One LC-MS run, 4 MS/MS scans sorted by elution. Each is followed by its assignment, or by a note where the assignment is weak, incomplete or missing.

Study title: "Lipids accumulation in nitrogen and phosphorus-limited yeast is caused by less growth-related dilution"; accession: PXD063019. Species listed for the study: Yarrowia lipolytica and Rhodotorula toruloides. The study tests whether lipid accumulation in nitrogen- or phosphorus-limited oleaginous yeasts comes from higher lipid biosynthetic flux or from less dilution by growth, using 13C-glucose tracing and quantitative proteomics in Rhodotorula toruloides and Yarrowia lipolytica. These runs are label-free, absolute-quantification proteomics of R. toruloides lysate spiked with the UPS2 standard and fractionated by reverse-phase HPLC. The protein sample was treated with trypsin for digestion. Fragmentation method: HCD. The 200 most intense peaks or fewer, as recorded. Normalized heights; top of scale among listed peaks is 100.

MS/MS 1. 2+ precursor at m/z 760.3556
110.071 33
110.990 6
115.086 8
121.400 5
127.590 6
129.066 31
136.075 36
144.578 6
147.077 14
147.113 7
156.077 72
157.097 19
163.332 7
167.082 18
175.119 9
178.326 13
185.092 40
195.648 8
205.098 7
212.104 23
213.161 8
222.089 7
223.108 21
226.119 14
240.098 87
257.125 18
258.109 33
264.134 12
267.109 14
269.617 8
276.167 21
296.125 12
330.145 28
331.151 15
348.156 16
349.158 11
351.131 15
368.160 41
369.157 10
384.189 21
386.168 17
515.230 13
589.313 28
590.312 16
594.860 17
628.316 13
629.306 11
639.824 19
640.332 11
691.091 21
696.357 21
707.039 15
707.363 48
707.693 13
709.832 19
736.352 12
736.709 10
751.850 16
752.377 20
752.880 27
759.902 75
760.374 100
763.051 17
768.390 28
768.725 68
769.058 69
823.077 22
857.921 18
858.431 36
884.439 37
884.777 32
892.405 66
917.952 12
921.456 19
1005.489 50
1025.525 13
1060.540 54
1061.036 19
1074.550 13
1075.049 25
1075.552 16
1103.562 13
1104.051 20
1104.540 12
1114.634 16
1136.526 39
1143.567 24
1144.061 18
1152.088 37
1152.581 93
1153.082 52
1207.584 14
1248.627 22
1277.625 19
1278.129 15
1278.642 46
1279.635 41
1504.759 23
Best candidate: TPNAMLGVESEDTR
Confidence in the match: very likely
Fragment assignments:
175.119 y1
276.167 y2
296.125 b3-NH3
384.189 b4
515.230 b5
628.316 b6
709.832 y13 2+
751.850 parent-NH3 2+
892.405 y8
1005.489 y9
1136.526 y10

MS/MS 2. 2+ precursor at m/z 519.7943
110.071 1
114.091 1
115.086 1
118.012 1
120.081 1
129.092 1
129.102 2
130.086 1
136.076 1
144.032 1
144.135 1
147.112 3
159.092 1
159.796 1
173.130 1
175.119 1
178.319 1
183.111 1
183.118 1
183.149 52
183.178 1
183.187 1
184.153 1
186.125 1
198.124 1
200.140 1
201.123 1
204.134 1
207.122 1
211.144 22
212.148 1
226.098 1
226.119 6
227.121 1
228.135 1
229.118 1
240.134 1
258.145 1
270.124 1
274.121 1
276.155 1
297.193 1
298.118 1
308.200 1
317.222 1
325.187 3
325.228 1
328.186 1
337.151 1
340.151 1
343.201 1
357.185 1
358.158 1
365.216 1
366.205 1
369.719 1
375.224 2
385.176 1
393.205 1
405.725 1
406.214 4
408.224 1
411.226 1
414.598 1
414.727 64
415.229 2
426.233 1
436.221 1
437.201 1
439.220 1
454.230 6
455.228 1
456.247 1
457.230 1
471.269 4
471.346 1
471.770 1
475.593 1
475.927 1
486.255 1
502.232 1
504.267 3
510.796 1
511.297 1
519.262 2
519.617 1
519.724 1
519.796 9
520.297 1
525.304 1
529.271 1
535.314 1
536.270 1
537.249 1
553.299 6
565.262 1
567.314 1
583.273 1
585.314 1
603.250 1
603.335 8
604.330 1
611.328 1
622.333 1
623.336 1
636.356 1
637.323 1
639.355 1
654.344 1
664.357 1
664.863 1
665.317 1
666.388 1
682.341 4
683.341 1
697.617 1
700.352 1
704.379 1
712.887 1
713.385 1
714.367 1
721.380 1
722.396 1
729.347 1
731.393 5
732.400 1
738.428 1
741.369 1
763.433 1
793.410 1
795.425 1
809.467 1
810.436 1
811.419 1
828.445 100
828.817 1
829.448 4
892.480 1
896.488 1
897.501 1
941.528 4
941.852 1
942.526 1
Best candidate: LPPTKPEEK
Confidence in the match: toss-up
Close rivals: LPTPKPEEK (long shot)
Fragment assignments (best match):
129.102 y1-H2O
130.086 y1-NH3
147.112 y1
183.149 a2
184.153 a2 M+1
211.144 b2
212.148 b2 M+1
258.145 y2-H2O
276.155 y2
308.200 b3
405.725 y7-H2O 2+
406.214 y7-NH3 2+
414.727 y7 2+
415.229 y7 2+ M+1
456.247 int TKPE
519.796 parent 2+
520.297 parent 2+ M+1
553.299 int PTKPE
682.341 int PTKPEE
683.341 int PTKPEE M+1
713.385 y6-H2O
714.367 y6-NH3
731.393 y6
732.400 y6 M+1
763.433 b7
810.436 y7-H2O
811.419 y7-NH3
828.445 y7
829.448 y7 M+1
892.480 b8

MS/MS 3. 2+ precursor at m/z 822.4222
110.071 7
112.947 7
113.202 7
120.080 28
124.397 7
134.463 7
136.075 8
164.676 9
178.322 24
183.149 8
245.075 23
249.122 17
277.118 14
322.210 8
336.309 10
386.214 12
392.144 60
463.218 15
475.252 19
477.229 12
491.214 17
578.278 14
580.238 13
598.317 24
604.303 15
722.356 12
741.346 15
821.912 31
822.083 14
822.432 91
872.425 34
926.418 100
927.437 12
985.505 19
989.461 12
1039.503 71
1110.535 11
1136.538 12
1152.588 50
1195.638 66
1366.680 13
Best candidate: ETFAPLLGSQDVPNR
Confidence in the match: toss-up
Close rivals: ETFAPILGSQDVPNR (long shot)
Fragment assignments (best match):
120.080 immonium F
386.214 y3
598.317 y11 2+
872.425 y8
985.505 y9
1195.638 y11

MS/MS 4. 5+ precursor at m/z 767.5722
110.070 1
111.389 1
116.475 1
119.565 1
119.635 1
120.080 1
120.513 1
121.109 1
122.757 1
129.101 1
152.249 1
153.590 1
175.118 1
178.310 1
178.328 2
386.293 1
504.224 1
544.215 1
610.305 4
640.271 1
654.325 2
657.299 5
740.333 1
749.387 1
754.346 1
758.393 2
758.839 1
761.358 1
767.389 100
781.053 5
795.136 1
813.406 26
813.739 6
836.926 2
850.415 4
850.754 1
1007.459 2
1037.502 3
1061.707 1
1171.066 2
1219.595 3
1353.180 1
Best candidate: EHYNLPPSSIEEPPGLGSAADHFRPDLDGSATSTIR
Confidence in the match: toss-up
Fragment assignments:
110.070 immonium H
120.080 immonium F
175.118 y1
504.224 b9-H2O 2+
544.215 b4
640.271 b5-NH3
657.299 b5
754.346 b6
781.053 y23 3+
813.406 y24 3+
813.739 y24 3+ M+1
836.926 y15 2+
1007.459 b9-H2O
1037.502 y20 2+
1171.066 y23 2+
1219.595 y24 2+